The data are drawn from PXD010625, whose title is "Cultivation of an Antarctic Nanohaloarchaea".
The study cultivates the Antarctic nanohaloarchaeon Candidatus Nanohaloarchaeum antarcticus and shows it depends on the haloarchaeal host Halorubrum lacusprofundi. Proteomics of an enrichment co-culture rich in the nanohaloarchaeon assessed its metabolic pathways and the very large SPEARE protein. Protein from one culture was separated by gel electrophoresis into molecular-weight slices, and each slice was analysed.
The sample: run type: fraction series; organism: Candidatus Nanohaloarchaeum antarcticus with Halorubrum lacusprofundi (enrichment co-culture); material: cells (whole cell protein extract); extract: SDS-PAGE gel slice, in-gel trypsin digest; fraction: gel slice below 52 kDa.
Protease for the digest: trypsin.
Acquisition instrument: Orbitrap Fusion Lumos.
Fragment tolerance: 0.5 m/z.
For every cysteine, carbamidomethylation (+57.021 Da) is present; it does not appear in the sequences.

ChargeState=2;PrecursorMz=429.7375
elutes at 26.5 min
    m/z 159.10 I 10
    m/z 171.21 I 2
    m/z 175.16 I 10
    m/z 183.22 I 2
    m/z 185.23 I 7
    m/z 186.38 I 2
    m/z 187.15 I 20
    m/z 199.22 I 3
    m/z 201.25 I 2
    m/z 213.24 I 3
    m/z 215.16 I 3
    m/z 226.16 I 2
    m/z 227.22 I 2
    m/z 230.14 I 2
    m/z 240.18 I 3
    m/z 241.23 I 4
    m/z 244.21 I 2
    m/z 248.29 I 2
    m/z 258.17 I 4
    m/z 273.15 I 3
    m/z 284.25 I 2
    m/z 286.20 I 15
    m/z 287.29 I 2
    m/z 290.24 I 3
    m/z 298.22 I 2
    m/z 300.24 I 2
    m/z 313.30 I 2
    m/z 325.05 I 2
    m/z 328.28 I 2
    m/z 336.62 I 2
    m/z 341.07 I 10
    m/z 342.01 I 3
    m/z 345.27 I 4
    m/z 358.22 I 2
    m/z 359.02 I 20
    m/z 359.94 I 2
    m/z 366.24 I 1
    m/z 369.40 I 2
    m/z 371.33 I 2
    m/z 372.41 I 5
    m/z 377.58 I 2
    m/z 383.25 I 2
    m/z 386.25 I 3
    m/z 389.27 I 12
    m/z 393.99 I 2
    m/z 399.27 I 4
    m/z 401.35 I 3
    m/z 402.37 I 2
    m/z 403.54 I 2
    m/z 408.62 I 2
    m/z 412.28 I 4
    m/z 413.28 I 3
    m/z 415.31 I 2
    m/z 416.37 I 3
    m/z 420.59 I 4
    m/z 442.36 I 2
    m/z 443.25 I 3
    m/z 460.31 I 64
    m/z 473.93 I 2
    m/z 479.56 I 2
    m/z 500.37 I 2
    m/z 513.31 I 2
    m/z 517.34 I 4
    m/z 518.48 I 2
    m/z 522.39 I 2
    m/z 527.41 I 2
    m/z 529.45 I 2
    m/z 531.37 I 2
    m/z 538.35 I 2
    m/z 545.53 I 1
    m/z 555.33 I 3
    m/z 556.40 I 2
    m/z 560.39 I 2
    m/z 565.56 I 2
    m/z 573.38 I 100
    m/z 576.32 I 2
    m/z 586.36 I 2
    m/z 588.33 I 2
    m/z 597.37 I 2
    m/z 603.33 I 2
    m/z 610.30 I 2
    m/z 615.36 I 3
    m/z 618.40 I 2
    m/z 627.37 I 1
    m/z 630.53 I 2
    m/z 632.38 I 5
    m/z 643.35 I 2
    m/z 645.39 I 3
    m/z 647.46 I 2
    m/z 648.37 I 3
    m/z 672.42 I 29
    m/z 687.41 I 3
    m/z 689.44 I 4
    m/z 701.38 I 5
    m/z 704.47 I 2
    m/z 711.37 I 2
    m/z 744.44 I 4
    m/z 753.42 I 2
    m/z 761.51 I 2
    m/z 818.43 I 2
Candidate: DAVLAVDR
Estimated confidence: firm, 99%
Modified residues: none | Formula: C36H63N11O13 | Monoisotopic mass: 857.4607 Da | Explained intensity: 55% | Bond coverage: 6 of 7 | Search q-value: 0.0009 | Observed mass: 857.460 Da
Fragment matches: y5 (573.38), y4 (460.31), y6 (672.42), b2 (187.15), b3 (286.20), y3 (389.27), y1 (175.16), a2 (159.10), a3 (258.17), b4 (399.27), y4-17 (443.25), y2-17 (273.15), y5-18 (555.33), y2 (290.24)